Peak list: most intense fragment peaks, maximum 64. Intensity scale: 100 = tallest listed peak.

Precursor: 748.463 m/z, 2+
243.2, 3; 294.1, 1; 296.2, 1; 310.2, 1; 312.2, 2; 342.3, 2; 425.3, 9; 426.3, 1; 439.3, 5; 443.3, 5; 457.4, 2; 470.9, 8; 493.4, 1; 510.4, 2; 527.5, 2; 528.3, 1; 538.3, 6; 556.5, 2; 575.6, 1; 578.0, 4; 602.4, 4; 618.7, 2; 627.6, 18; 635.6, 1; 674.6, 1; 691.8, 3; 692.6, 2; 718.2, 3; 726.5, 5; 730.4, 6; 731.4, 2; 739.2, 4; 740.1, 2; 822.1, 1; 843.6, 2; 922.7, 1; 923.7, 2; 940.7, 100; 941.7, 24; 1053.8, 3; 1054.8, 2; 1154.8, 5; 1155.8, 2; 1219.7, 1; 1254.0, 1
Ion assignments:
m/z 602.4: y5
m/z 730.4: y6 +K
m/z 940.7: y8 +PL
m/z 470.9: y8 2+
m/z 1053.8: y9 +I
m/z 527.5: y9 2+
m/z 1154.8: y10 +T
m/z 578.0: y10 2+
m/z 627.6: y11 2+ +V
m/z 243.2: b2 +IE
m/z 443.3: b4 +VT
m/z 425.3: b4-H2O
m/z 538.3: b5-H2O
m/z 426.3: b4-H2O iso1
m/z 731.4: y6 iso1
m/z 941.7: y8 iso1
m/z 1054.8: y9 iso1
m/z 1155.8: y10 iso1
Likeliest peptide: IEVTIPLKNVTLR
ID confidence: very strong
Lower-ranked matches: nothing close
Mods: none | Elemental formula: C68H122N18O19 | Matched intensity: 80% | Cleavages seen: 6 of 12 | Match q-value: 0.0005

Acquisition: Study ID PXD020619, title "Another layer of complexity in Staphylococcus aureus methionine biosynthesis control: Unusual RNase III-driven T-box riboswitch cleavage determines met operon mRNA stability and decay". The sample was taken from Staphylococcus aureus subsp. aureus str. Newman. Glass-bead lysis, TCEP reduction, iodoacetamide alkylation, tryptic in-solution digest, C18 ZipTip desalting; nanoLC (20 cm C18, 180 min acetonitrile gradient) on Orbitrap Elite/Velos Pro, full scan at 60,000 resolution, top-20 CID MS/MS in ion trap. Sample conditions: strain: Newman; material: cells; medium: chemically defined medium without methionine; treatment: methionine addition after methionine deprivation; dose: 10 mM methionine. The digesting enzyme was trypsin. Fragments were measured at unit resolution, so match them within 0.5 m/z.